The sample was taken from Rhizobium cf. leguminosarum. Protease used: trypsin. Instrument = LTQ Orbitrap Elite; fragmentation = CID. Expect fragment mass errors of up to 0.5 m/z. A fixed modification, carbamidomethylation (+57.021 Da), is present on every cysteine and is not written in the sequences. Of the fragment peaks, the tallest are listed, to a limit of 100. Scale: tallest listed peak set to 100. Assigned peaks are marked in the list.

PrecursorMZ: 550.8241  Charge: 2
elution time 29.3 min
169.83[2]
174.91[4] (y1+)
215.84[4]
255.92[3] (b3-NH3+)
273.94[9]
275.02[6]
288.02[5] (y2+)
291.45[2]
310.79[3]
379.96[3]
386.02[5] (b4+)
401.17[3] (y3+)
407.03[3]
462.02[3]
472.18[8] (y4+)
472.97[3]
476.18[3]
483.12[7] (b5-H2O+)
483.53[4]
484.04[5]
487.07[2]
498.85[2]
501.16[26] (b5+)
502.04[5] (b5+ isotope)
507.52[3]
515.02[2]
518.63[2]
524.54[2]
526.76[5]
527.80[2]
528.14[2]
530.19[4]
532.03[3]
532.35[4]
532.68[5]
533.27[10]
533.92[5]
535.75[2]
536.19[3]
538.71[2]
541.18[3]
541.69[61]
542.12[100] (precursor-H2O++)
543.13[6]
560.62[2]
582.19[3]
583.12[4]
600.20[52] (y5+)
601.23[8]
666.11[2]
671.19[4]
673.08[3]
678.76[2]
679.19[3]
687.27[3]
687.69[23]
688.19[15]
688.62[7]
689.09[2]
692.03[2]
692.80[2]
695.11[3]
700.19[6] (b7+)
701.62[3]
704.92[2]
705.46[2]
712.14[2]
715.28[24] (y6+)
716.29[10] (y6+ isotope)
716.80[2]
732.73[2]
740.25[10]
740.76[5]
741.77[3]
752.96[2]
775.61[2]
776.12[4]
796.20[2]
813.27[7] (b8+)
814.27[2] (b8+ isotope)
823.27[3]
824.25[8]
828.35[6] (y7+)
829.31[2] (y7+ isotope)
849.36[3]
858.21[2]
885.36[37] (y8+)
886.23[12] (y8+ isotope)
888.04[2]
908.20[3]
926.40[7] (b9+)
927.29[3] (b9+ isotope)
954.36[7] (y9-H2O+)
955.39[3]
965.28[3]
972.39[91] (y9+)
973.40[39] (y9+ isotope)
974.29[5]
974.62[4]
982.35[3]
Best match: KSGIDQALIR
Assignment confidence: confident, 99%
Elemental formula: C47H85N15O15
Theoretical neutral mass: 1099.6350 Da
Backbone bonds with an ion: 9 of 9
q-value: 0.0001
Observed mass: 1099.634 Da